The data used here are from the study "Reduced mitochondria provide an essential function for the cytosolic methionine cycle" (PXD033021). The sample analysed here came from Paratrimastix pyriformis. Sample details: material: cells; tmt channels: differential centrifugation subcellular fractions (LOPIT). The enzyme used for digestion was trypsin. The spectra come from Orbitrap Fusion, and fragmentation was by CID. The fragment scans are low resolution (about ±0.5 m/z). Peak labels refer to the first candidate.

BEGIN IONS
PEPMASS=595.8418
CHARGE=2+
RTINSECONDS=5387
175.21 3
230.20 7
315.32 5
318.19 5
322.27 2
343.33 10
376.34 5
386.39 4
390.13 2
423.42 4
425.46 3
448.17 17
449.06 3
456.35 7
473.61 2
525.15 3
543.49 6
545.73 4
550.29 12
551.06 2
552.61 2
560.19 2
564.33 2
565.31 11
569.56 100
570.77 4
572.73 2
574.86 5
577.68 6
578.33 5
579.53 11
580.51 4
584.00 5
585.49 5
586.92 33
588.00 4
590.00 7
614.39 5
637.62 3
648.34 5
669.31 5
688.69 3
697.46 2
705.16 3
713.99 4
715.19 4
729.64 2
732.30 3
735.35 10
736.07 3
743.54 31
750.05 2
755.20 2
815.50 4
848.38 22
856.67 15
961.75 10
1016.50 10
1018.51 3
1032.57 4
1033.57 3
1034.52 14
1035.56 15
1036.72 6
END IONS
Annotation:
y1+	175.21
y3+	448.17
y5+	648.34
y6+	735.35
y7+	848.38
b1+	343.33
b2+	456.35
b3+	543.49
b4+	614.39
b5+	743.54
b6+	856.67
b7+	1016.50
y2-NH3+	318.19
y4-NH3+	560.19
a1+	315.32
p-H2O++	586.92
y3+ 13C	449.06
Potential peptides:
1. [TMT6plex]-LLSAELC[Carbamidomethyl]R, 0.99
Mods: a TMT 6/10/11-plex tag on the N-terminus and carbamidomethylation on C7
Elemental formula: C48[13C]4H92N13[15N]O15S
Theoretical neutral mass: 1189.6692 Da
Error: -0.1 ppm
Intensity explained: 37%
Backbone bonds with an ion: 7 of 7
From protein: Ankyrin repeat protein (PAPYR_3540, A0ABQ8ULU4)
Residues: 60-67
Neutral mass: 1189.669 Da
Order taken from the database: none